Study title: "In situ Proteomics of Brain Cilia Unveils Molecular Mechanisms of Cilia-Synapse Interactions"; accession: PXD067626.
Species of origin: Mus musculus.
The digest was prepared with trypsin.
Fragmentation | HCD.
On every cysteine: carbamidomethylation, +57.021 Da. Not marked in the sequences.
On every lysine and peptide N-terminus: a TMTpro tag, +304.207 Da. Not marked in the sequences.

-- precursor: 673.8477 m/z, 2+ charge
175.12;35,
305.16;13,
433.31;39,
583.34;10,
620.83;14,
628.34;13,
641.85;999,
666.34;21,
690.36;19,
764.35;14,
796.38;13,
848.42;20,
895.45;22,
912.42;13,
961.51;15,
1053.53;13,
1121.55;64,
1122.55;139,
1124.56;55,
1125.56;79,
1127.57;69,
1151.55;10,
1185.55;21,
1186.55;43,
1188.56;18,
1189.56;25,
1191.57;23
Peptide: M[+15.9949]VSCNIFR
Certainty: 0.90
Modified residues: oxidation on M1
Elemental formula: C51[13C]7H96N14[15N]2O16S2
Error: +0.1 ppm
Bond coverage: 4 of 7
Order not fixed by the main ion series: S3-N5, I6-F7
Fragment assignments:
y1 175.12
y2-NH3 305.16
prec-CH4SO 2+ 641.85
y6 796.38
b5-CH4SO 848.42
y7 895.45
b5 912.42
b6-CH4SO 961.51